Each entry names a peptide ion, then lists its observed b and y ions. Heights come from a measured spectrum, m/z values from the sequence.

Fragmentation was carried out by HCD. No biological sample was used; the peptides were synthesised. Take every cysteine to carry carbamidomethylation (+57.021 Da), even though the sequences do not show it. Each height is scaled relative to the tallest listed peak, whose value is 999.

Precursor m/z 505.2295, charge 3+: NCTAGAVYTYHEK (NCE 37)
[
(147.113,137) "y(1)"
(207.111,30) "y(3) 2+"
(275.081,339) "b(2)"
(276.155,187) "y(2)"
(288.642,28) "y(4) 2+"
(339.166,67) "y(5) 2+"
(376.129,28) "b(3)"
(413.214,860) "y(3)"
(420.698,115) "y(6) 2+"
(470.232,59) "y(7) 2+"
(504.187,57) "b(5)"
(505.751,43) "y(8) 2+"
(534.261,40) "y(9) 2+"
(569.780,32) "y(10) 2+"
(575.224,104) "b(6)"
(576.278,559) "y(4)"
(674.293,21) "b(7)"
(677.325,868) "y(5)"
(840.389,999) "y(6)"
(939.457,220) "y(7)"
(1010.494,65) "y(8)"
(1067.516,167) "y(9)"
(1138.553,37) "y(10)"
]

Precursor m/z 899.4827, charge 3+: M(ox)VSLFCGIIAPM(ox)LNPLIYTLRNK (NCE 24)
[
(247.111,755) "b(2)"
(334.143,360) "b(3)"
(447.227,217) "b(4)"
(559.340,125) "y(9) 2+"
(594.296,259) "b(5)"
(794.452,235) "y(6)"
(794.948,999) "y(13) 2+"
(830.466,672) "y(14) 2+"
(887.008,858) "y(15) 2+"
(924.432,226) "b(8)"
(943.550,156) "y(16) 2+"
(972.061,729) "y(17) 2+"
(1052.076,846) "y(18) 2+"
(1108.553,210) "b(10)"
(1117.673,156) "y(9)"
(1125.610,849) "y(19) 2+"
(1182.153,277) "y(20) 2+"
(1225.669,974) "y(21) 2+"
(1588.888,155) "y(13)"
]

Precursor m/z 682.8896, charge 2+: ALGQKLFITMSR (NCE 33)
[
(175.119,177) "y(1)"
(185.128,362) "b(2)"
(242.150,72) "b(3)"
(262.151,48) "y(2)"
(370.208,97) "b(4)"
(393.191,65) "y(3)"
(494.239,290) "y(4)"
(498.289,178) "y(8) 2+"
(562.318,22) "y(9) 2+"
(590.829,249) "y(10) 2+"
(607.323,291) "y(5)"
(611.388,159) "b(6)"
(647.371,132) "y(11) 2+"
(754.392,988) "y(6)"
(758.456,60) "b(7)"
(867.476,999) "y(7)"
(871.540,30) "b(8)"
(995.571,476) "y(8)"
(1123.629,62) "y(9)"
(1180.651,278) "y(10)"
]

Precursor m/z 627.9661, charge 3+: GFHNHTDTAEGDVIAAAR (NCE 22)
[
(175.119,212) "y(1)"
(246.156,150) "y(2)"
(317.193,228) "y(3)"
(388.230,671) "y(4)"
(405.170,194) "b(7) 2+"
(455.694,251) "b(8) 2+"
(491.212,449) "b(9) 2+"
(501.314,923) "y(5)"
(555.734,995) "b(10) 2+"
(584.244,351) "b(11) 2+"
(593.258,122) "b(5)"
(600.383,250) "y(6)"
(641.758,999) "b(12) 2+"
(691.292,747) "b(13) 2+"
(715.410,151) "y(7)"
(747.834,427) "b(14) 2+"
(772.431,557) "y(8)"
(818.871,430) "b(16) 2+"
(901.474,326) "y(9)"
]

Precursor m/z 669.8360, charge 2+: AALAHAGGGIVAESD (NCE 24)
[
(134.045,401) "y(1)"
(221.077,999) "y(2)"
(256.166,143) "b(3)"
(350.119,245) "y(3)"
(410.227,163) "b(10) 2+"
(421.157,360) "y(4)"
(459.761,439) "b(11) 2+"
(495.280,566) "b(12) 2+"
(520.225,176) "y(5)"
(559.801,637) "b(13) 2+"
(603.317,478) "b(14) 2+"
(819.447,641) "b(10)"
(918.516,914) "b(11)"
(989.553,649) "b(12)"
(1118.595,496) "b(13)"
]

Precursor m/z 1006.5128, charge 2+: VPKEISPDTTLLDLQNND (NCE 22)
[
(197.128,64) "b(2)"
(248.088,153) "y(2)"
(325.223,187) "b(3)"
(362.131,896) "y(3)"
(454.266,158) "b(4)"
(490.189,793) "y(4)"
(534.782,15) "b(10) 2+"
(567.350,927) "b(5)"
(591.324,42) "b(11) 2+"
(603.273,626) "y(5)"
(647.866,45) "b(12) 2+"
(654.382,999) "b(6)"
(705.380,293) "b(13) 2+"
(718.300,505) "y(6)"
(751.435,37) "b(7)"
(761.922,124) "b(14) 2+"
(825.951,426) "b(15) 2+"
(831.384,390) "y(7)"
(866.462,290) "b(8)"
(882.973,562) "b(16) 2+"
(908.452,55) "y(16) 2+"
(939.994,745) "b(17) 2+"
(944.468,206) "y(8)"
(956.979,486) "y(17) 2+"
(967.509,238) "b(9)"
(1045.516,115) "y(9)"
(1068.557,244) "b(10)"
(1146.564,93) "y(10)"
(1181.641,416) "b(11)"
(1294.725,647) "b(12)"
(1358.643,367) "y(12)"
(1409.752,407) "b(13)"
(1445.675,280) "y(13)"
(1522.836,405) "b(14)"
(1558.760,21) "y(14)"
(1650.895,306) "b(15)"
(1687.802,31) "y(15)"
(1764.938,19) "b(16)"
(1815.897,16) "y(16)"
]

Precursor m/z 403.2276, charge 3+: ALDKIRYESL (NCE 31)
[
(132.102,999) "y(1)"
(185.128,615) "b(2)"
(219.134,419) "y(2)"
(300.155,132) "b(3)"
(349.221,179) "b(6) 2+"
(430.753,85) "b(7) 2+"
(454.764,80) "y(7) 2+"
(495.274,345) "b(8) 2+"
(512.277,172) "y(8) 2+"
(538.790,186) "b(9) 2+"
(568.819,45) "y(9) 2+"
(697.436,71) "b(6)"
(780.425,518) "y(6)"
(908.520,91) "y(7)"
(989.541,117) "b(8)"
(1023.547,99) "y(8)"
]

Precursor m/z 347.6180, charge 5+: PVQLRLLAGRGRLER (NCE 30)
[
(175.119,504) "y(1)"
(197.128,249) "b(2)"
(209.126,9) "y(3) 2+"
(262.828,11) "y(6) 3+"
(281.835,42) "y(7) 3+"
(287.177,9) "y(4) 2+"
(297.690,161) "b(5) 2+"
(304.162,58) "y(2)"
(305.514,139) "y(8) 3+"
(315.688,155) "y(5) 2+"
(325.187,80) "b(3)"
(343.209,342) "y(9) 3+"
(354.232,157) "b(6) 2+"
(368.905,17) "b(10) 3+"
(380.904,558) "y(10) 3+"
(393.738,14) "y(6) 2+"
(422.249,73) "y(7) 2+"
(432.937,60) "y(11) 3+"
(438.271,24) "b(4)"
(457.768,175) "y(8) 2+"
(470.632,656) "y(12) 3+"
(513.318,999) "y(13) 3+"
(514.310,139) "y(9) 2+"
(552.854,10) "b(10) 2+"
(570.852,53) "y(10) 2+"
(594.372,15) "b(5)"
(707.456,13) "b(6)"
]

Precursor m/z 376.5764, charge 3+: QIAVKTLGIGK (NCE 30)
[
(147.113,223) "y(1)"
(159.113,13) "y(3) 2+"
(204.134,966) "y(2)"
(242.150,50) "b(2)"
(244.166,41) "y(5) 2+"
(294.689,42) "y(6) 2+"
(313.187,40) "b(3)"
(317.218,157) "y(3)"
(358.737,303) "y(7) 2+"
(374.240,999) "y(4)"
(408.271,114) "y(8) 2+"
(443.790,257) "y(9) 2+"
(487.324,494) "y(5)"
(491.308,35) "b(10) 2+"
(500.332,19) "y(10) 2+"
(588.372,758) "y(6)"
(716.466,476) "y(7)"
(815.535,42) "y(8)"
]

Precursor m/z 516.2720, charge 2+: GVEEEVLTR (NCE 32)
[
(157.097,430) "b(2)"
(175.119,129) "y(1)"
(244.663,5) "y(4) 2+"
(276.167,282) "y(2)"
(286.140,91) "b(3)"
(389.251,512) "y(3)"
(415.182,28) "b(4)"
(438.227,6) "y(7) 2+"
(488.319,422) "y(4)"
(544.225,20) "b(5)"
(617.362,494) "y(5)"
(643.293,9) "b(6)"
(746.404,616) "y(6)"
(756.377,5) "b(7)"
(857.425,199) "b(8)"
(875.447,999) "y(7)"
]

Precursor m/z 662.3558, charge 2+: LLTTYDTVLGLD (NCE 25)
[
(134.045,350) "y(1)"
(227.175,469) "b(2)"
(247.129,881) "y(2)"
(304.150,709) "y(3)"
(417.234,745) "y(4)"
(907.477,578) "b(8)"
(1020.561,191) "b(9)"
(1077.583,999) "b(10)"
]